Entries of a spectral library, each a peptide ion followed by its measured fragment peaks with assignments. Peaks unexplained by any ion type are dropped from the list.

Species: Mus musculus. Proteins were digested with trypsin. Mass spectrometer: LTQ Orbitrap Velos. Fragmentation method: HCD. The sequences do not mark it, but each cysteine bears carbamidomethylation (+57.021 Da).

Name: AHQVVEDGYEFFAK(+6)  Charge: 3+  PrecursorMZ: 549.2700
102.055 13 immonium E
110.072 7 immonium H
120.081 54 immonium F
135.122 37 y1-18
136.076 100 immonium Y
153.132 9 y1
209.104 40 b2
224.170 15 y2
277.118 8 internal EF
337.162 47 b3
371.238 24 y3
436.227 64 b4
535.300 15 b5
629.341 9 y5-18
647.349 26 y5
Certainty: confident, 99%